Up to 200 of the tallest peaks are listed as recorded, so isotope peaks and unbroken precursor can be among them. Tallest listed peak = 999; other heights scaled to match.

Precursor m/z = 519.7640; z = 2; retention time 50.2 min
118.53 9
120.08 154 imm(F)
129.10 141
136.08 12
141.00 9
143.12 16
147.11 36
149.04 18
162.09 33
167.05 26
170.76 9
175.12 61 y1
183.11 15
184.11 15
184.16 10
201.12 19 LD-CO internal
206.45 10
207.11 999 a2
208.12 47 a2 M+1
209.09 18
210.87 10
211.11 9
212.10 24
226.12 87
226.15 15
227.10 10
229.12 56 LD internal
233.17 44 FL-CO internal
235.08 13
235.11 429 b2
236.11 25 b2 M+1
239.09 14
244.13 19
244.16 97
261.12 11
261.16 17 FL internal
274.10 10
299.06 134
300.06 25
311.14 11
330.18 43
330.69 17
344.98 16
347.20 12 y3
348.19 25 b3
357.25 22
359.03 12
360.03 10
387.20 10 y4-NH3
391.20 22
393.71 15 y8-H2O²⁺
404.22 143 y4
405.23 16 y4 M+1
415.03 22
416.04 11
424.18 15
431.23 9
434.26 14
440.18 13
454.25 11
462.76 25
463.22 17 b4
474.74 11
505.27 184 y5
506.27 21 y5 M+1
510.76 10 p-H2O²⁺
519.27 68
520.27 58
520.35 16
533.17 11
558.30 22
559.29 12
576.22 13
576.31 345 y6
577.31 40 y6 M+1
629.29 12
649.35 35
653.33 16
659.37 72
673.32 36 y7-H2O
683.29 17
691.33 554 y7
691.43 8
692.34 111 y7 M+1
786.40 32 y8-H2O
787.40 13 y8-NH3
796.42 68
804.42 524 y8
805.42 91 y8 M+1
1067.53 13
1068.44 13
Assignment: SFLDATGTAR (very high)
Calculated mass: 1037.5142 Da
Matched intensity: 72%
Backbone bonds with an ion: 7 of 9
Precursor neutral mass: 1037.513 Da

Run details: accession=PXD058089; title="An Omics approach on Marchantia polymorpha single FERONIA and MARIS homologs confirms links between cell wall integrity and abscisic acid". This one is from Marchantia polymorpha. The digest was prepared with trypsin. Mass spectrometer: Q Exactive Plus. Fragmentation method: HCD.